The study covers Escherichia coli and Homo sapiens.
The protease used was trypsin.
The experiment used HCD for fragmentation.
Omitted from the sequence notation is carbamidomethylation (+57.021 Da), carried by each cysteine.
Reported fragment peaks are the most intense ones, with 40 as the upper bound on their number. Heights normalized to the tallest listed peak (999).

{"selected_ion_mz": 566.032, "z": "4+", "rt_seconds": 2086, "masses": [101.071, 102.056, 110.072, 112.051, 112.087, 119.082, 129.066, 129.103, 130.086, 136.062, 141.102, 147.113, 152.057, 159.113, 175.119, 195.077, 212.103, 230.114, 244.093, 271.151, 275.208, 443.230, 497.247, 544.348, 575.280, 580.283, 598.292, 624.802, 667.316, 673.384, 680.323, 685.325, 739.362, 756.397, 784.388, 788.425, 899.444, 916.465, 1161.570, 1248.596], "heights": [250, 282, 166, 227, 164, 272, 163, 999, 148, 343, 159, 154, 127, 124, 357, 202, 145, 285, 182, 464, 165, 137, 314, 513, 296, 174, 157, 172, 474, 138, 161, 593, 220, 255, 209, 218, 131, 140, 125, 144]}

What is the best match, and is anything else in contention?
RNPETSVTQSSSAQDEPATKK
ID confidence: secure

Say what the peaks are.
147.113 -> y(1), 275.208 -> y(2), 544.348 -> y(5), 673.384 -> y(6), 788.425 -> y(7), 916.465 -> y(8), 1161.570 -> y(11), 1248.596 -> y(12), 624.802 -> y(12) 2+, 739.362 -> y(14) 2+, 271.151 -> b(2), 497.247 -> b(4), 598.292 -> b(5), 685.325 -> b(6), 784.388 -> b(7), 443.230 -> b(8) 2+, 129.103 -> y(1)-H2O, 130.086 -> y(1)-NH3, 899.444 -> y(8)-NH3, 680.323 -> y(13)-NH3 2+, 580.283 -> b(5)-H2O, 667.316 -> b(6)-H2O, 756.397 -> a(7), 212.103 -> internal-NP, 230.114 -> internal-TQ, 244.093 -> internal-QD, 101.071 -> imm Q, 102.056 -> imm E, 112.087 -> imm R-NH3

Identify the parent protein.
Pre-mRNA-splicing factor CWC22 homolog (CWC22, Q9HCG8, Homo sapiens), residues 97 to 117.

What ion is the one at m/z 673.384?
The peak at m/z 673.384 comes from y(6), that is, the last 6 residues (EPATKK), charge 1+.